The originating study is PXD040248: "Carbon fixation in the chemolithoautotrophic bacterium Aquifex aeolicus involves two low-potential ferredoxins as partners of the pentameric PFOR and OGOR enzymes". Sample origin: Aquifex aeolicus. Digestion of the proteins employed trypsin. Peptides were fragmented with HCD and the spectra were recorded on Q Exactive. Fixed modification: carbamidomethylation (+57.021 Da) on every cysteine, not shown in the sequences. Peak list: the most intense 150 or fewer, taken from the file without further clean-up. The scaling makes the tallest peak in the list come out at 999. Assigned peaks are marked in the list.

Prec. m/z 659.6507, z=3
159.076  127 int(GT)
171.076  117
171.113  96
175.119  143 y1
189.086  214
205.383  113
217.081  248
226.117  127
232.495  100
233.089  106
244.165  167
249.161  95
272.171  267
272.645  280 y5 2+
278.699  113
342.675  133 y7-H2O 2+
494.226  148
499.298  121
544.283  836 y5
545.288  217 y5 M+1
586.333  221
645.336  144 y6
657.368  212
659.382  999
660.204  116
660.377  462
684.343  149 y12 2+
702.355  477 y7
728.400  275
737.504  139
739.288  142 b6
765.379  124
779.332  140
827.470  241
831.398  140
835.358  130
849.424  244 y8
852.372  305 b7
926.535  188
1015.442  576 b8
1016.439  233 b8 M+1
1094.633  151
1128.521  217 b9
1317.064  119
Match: IDDEHELYLFGTPGQSR
Certainty: 0.99
Calculated mass: 1975.9276 Da | Mass error: +1.4 ppm | Explained intensity: 43% | Bonds covered: 9 of 16 | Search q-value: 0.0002 | Protein: GTP-binding protein (EYH37_03345, A0A9D0YQC2) | Protein positions: 65-81 | Taxon: Aquifex aeolicus | Observed mass: 1975.930 Da